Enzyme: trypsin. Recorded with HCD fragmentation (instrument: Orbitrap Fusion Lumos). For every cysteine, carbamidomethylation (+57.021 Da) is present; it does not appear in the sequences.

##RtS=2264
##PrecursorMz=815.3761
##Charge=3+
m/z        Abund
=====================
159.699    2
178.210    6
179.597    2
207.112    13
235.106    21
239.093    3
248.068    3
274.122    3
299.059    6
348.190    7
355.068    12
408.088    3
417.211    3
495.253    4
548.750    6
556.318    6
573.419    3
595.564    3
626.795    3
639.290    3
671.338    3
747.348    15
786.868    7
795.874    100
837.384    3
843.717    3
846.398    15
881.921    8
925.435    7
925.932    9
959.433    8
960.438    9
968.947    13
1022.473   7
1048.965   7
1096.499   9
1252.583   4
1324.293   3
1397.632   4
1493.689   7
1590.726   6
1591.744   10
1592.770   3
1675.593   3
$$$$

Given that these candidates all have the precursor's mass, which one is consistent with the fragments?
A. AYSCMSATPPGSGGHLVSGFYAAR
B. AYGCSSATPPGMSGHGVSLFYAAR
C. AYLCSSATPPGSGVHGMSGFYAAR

Candidate C.

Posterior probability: 99%
Peak identities: 959.43 is y9, 1096.50 is y10, 548.75 is y10++, 1252.58 is y12, 626.80 is y12++, 1493.69 is y15, 747.35 is y15++, 795.87 is y16++, 846.40 is y17++, 881.92 is y18++, 925.44 is y19++, 968.95 is y20++, 1048.97 is y21++, 235.11 is b2, 348.19 is b3, 786.87 is y16-H2O++, 960.44 is y20-NH3++, 207.11 is a2, 248.07 is int CS, 274.12 is int LC, 495.25 is int PPGSGV, 925.93 is y19++ 13C